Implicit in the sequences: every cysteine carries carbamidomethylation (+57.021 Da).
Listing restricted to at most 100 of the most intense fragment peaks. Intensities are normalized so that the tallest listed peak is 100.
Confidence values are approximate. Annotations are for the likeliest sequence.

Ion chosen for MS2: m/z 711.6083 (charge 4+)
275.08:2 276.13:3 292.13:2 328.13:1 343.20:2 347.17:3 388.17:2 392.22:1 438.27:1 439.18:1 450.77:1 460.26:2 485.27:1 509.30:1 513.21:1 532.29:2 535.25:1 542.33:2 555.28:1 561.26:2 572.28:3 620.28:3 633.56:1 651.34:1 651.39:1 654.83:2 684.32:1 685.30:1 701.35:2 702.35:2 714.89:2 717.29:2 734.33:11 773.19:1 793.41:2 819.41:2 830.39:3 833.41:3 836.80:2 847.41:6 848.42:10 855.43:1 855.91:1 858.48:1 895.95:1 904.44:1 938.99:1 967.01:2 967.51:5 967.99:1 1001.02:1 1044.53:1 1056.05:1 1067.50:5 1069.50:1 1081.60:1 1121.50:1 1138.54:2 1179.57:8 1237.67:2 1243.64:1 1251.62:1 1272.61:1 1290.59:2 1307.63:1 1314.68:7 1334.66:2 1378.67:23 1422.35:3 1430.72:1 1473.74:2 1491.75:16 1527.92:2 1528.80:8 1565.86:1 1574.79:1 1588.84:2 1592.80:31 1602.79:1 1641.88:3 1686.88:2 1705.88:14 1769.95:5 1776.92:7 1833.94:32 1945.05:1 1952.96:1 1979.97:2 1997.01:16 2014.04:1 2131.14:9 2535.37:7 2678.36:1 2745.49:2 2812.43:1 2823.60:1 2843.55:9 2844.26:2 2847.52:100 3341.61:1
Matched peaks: 701.35 (y5); 848.42 (y6 +F); 1179.57 (y9 +AM[Oxidation]I); 1307.63 (y10 +Q); 1378.67 (y11 +A); 1491.75 (y12 +I); 1592.80 (y13 +T); 1705.88 (y14 +I); 1776.92 (y15 +A); 1833.94 (y16 +G); 1997.01 (y17 +Y); 276.13 (b2 +FQ); 347.17 (b3 +A); 460.26 (b4 +L); 620.28 (b5 +C); 734.33 (b6 +N); 847.41 (b7 +L); 1067.50 (b9 +YG); 1138.54 (b10 +A); 1251.62 (b11 +I); 684.32 (y5-NH3); 1290.59 (y10-NH3); 1473.74 (y12-H2O); 1528.80 (y13-CH4SO); 1574.79 (y13-H2O); 1641.88 (y14-CH4SO); 1769.95 (y16-CH4SO); 1979.97 (y17-NH3); 717.29 (b6-NH3); 830.39 (b7-NH3); 1121.50 (b10-NH3); 1334.66 (b12-H2O); 819.41 (a7); 275.08 (int. CN); 292.13 (int. YGA); 343.20 (int. GAIT); 388.17 (int. LCN)
First choice: FQALCNLYGAITIAQAM[Oxidation]IFCHTRK
How sure: 99%
PTMs: oxidation on M17
Share of listed intensity explained: 52%
Backbone bonds with an ion: 16 of 23
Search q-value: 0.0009

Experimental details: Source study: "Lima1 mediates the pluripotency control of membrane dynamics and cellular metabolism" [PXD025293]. Sample: Mus musculus. Sample details: treatment: proximity-dependent biotinylation of Lima1 interactors; extract: anti-biotin antibody enrichment of biotinylated peptides. Proteins were cut into peptides with trypsin. The spectra were recorded on timsTOF Pro. Fragment m/z values are singly charged equivalents where a charge could be assigned, and as recorded otherwise.